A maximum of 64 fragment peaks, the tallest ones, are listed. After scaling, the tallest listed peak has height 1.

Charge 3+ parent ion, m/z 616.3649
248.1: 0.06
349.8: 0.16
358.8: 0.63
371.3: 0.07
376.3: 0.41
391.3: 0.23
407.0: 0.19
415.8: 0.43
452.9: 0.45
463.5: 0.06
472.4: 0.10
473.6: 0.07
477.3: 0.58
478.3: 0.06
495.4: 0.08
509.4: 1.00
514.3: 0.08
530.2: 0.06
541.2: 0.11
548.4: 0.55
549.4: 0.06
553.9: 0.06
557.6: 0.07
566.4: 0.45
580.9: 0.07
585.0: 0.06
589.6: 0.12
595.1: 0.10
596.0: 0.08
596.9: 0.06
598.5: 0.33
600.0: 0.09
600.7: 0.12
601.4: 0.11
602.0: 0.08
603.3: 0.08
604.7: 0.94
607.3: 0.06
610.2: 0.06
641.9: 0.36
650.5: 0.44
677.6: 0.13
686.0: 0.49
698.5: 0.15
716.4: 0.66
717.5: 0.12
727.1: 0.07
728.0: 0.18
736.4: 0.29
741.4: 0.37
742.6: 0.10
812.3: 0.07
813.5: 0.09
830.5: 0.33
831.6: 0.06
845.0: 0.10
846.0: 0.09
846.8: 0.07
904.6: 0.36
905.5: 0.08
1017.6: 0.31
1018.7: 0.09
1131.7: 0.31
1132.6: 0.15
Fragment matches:
| m/z | ion |
|---|---|
| 358.8 | y(5) 2+ |
| 371.3 | b(5) 2+ |
| 376.3 | y(1) |
| 407.0 | y(6)-H2O 2+ |
| 415.8 | y(6) 2+ |
| 452.9 | b(6) 2+ |
| 463.5 | y(7)-H2O 2+ |
| 472.4 | y(7) 2+ |
| 477.3 | y(2) |
| 478.3 | y(2) M+1 |
| 509.4 | b(7) 2+ |
| 514.3 | b(3) |
| 548.4 | y(3) |
| 549.4 | y(3) M+1 |
| 553.9 | y(8) 2+ |
| 566.4 | b(8) 2+ |
| 601.4 | y(4)-H2O |
| 650.5 | b(10) 2+ |
| 686.0 | b(11) 2+ |
| 698.5 | y(5)-H2O |
| 716.4 | y(5) |
| 717.5 | y(5) M+1 |
| 736.4 | b(12) 2+ or y(12)-H2O 2+ |
| 741.4 | b(5) |
| 742.6 | b(5) M+1 |
| 813.5 | y(6)-NH3 |
| 830.5 | y(6) |
| 831.6 | y(6) M+1 |
| 904.6 | b(6) |
| 905.5 | b(6) M+1 |
| 1017.6 | b(7) |
| 1018.7 | b(7) M+1 |
| 1131.7 | b(8) |
| 1132.6 | b(8) M+1 |
Assignment: [TMT6plex]-QGVGK[Acetyl]YINPAATK[TMT6plex]
Reliability: high, 99%
Runners-up: -
Formula: C78[13C]8H141N19[15N]2O23 | Precursor error: +0.6 ppm | Backbone bonds with an ion: 8 of 12 | Source protein: RING-type E3 ubiquitin-protein ligase PPIL2 (PPIL2, Q13356) | Position in protein: 478-490 | Order not fixed by the main ion series: Q1-V3, G4-K5, P9-A10

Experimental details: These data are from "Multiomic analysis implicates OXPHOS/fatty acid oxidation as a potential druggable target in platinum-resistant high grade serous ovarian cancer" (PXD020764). The sample originates from Homo sapiens. Sample conditions: material: cells; health: high grade serous ovarian cancer; extract: acetyl-lysine peptide enrichment (acetylome); multiplexed conditions: cell line pairs (platinum-sensitive and resistant), carboplatin 8 h, 24 h or vehicle, plus bridge channel. The peptides result from digestion with trypsin. Run on Orbitrap Fusion, fragmented with CID. MS2 resolution: low (0.5 m/z tolerance).